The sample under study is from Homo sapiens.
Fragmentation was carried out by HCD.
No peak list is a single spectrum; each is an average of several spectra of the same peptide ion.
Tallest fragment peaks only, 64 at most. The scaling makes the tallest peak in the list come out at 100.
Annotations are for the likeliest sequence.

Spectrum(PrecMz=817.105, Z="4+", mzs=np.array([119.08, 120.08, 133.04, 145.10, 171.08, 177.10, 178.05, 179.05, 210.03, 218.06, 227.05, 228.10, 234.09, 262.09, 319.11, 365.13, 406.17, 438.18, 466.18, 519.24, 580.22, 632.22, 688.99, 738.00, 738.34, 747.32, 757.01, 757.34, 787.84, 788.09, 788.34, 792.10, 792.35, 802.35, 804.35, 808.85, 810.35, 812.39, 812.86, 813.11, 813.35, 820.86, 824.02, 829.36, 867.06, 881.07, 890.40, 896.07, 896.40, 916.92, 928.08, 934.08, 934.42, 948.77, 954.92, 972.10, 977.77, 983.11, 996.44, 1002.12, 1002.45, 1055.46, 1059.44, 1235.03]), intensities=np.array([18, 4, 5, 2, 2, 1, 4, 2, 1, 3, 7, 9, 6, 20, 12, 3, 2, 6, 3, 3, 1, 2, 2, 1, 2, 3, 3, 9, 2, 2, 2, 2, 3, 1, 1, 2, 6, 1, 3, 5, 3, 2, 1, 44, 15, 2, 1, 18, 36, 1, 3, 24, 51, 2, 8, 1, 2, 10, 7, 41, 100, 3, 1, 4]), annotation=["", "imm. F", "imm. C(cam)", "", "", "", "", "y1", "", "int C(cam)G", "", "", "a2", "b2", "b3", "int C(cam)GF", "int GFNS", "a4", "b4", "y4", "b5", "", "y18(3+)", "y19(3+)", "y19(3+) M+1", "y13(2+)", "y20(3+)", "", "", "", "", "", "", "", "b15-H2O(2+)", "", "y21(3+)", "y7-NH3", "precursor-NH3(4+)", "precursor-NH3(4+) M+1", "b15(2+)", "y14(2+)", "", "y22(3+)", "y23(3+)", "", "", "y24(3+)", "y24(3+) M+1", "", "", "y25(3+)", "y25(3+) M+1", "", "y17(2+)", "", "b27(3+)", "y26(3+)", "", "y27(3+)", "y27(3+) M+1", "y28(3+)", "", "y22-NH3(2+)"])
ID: TC(cam)GFNSIGC(cam)GFRPGNFSC(cam)VSAC(cam)GPRPSRC(cam)
Confidence in the match: 99%
Elemental formula: C133H205N45O42S5; Calculated monoisotopic mass: 3264.3892 Da; Intensity explained: 84%; Bond coverage: 17 of 28; Protein match: Keratin, type II cuticular Hb3 (KRT83, P78385); Species: Homo sapiens